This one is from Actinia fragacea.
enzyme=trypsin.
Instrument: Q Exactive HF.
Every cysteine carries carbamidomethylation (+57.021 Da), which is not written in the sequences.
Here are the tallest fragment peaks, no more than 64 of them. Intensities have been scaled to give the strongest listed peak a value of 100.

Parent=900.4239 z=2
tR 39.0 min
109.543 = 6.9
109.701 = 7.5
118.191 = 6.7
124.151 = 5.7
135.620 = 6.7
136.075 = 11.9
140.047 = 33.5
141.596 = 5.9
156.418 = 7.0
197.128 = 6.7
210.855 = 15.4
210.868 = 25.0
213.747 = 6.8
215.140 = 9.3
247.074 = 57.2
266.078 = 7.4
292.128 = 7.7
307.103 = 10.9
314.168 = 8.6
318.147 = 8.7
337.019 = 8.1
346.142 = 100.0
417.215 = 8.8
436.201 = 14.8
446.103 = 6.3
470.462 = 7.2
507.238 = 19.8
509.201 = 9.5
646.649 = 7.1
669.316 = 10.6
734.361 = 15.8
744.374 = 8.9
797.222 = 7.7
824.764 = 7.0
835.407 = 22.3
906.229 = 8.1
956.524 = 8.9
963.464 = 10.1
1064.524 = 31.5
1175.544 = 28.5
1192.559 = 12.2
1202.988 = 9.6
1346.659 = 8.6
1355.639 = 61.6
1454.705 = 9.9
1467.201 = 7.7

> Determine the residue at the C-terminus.
K, that is, lysine.

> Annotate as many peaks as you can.
y4 at 436.201, y5 +A at 507.238, y7 +NI at 734.361, y8 +T at 835.407, y9 +Q at 963.464, y10 +T at 1064.524, y12 +YQ at 1355.639, y13 +V at 1454.705, b2 +MD at 247.074, b3 +V at 346.142, y11-NH3 at 1175.544, y12-H2O++ at 669.316, a3 at 318.147, internal-YQ at 292.128, internal-DVV at 314.168, immonium Y at 136.075

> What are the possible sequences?
MDVVYQTQTNIADSSK - near certain